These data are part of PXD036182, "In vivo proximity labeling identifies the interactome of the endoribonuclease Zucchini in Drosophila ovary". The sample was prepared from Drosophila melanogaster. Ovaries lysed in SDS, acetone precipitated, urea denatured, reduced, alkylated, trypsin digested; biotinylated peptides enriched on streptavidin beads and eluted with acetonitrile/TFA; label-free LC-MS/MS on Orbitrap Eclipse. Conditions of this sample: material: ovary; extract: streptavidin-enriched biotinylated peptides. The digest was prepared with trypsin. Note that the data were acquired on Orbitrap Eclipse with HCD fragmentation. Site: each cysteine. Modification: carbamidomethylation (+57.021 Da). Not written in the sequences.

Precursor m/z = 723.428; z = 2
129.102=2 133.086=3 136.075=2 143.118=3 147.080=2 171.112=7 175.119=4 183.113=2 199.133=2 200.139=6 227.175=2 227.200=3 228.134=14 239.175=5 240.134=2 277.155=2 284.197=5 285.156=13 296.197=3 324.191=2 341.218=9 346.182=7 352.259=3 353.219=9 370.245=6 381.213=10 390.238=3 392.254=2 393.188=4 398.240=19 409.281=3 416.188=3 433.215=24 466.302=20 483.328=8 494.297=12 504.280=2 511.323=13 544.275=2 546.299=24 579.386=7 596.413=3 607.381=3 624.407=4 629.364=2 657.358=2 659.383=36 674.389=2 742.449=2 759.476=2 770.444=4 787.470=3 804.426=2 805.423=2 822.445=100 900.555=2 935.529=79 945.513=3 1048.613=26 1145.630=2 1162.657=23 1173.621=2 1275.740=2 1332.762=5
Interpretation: LGLNLLYLLSGNR (high)
Modified residues: none
Bonds covered: 11 of 12
Taxon: Drosophila melanogaster
Measured neutral mass: 1444.841 Da
Cleavage: one end was not made by the enzyme
Stretches of unproven order: G11-N12
Fragment matches:
  175.12 y(1)+
  346.18 y(3)+
  433.22 y(4)+
  546.30 y(5)+
  659.38 y(6)+
  822.45 y(7)+
  935.53 y(8)+
  1048.61 y(9)+
  1162.66 y(10)+
  1275.74 y(11)+
  1332.76 y(12)+
  171.11 b(2)+
  284.20 b(3)+
  398.24 b(4)+
  511.32 b(5)+
  624.41 b(6)+
  787.47 b(7)+
  900.56 b(8)+
  416.19 y(4)-NH3+
  805.42 y(7)-NH3+
  1145.63 y(10)-NH3+
  629.36 y(11)-H2O++
  381.21 b(4)-NH3+
  494.30 b(5)-NH3+
  607.38 b(6)-NH3+
  770.44 b(7)-NH3+
  143.12 a(2)+
  370.25 a(4)+
  483.33 a(5)+
  596.41 a(6)+
  759.48 a(7)+
  200.14 int. LN-CO
  227.18 int. LL
  228.13 int. LN
  277.16 int. LY
  285.16 int. GLN
  341.22 int. LNL
  390.24 int. LLY
  504.28 int. NLLY
  136.08 imm Y